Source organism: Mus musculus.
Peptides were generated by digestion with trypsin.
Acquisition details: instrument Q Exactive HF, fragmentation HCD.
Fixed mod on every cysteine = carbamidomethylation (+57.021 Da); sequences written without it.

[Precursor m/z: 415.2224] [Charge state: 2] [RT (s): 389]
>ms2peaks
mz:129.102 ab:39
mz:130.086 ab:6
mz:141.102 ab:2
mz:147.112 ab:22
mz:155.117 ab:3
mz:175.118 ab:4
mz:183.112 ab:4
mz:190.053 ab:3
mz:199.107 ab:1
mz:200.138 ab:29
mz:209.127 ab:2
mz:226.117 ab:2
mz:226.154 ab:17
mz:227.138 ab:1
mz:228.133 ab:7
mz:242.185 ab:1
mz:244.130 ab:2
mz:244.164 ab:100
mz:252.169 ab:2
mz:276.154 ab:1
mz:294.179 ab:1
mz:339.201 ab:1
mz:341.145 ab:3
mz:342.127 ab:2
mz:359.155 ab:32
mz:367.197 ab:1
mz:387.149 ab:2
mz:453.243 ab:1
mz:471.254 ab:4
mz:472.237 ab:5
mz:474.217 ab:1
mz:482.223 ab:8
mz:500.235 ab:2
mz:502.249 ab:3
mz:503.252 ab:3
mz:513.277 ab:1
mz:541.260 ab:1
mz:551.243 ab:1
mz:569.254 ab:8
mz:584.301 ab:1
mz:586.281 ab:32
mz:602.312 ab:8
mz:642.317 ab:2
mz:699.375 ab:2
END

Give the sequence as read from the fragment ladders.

The precursor at m/z 415.2224, charge 2+, has a neutral mass of 828.430 Da.

y ions in order from the C-terminus, measured from water plus a proton (19.018):
y1 147.112: +128.094 = K
y2 244.164: +97.052 = P
y4 474.217: +230.053 = a gap consistent with D + D
y5 602.312: +128.095 = K
Intact peptide (MH+) less the final y ion: 227.13 = a gap that could be A + R, or L/I + N, or Q + V

b series | from N-terminus | start H+ (1.007):
b2 228.133: +227.126 = a gap that could be A + R, or L/I + N, or Q + V
b4 471.254: +243.121 = a gap that could be D + K, or R + S
b5 586.281: +115.027 = D
Subtracting water and the last b ion from MH+: 225.15 = a gap that could be K + P

From b 471.254, y 474.217 and the neutral mass: 115.03 = D

Combined: [227.126]KDDPK. These steps give only the mass of each gap.

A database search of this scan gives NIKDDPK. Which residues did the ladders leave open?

227.126: NI, 227.127 by calculation
Peptide mass: 828.434 Da (calculated).

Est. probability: 0.99
Peak labels:
244.164 y(2)
129.102 y(1)-H2O
586.281 b(5)
359.155 internal-KDD
200.138 a(2)
147.112 y(1)
226.154 y(2)-H2O
602.312 y(5)
569.254 b(5)-NH3
228.133 b(2)
130.086 y(1)-NH3
472.237 internal-IKDD
471.254 b(4)
244.130 internal-KD
339.201 b(3)-NH3
474.217 y(4)
227.138 y(2)-NH3
242.185 internal-IK
453.243 b(4)-H2O
584.301 y(5)-H2O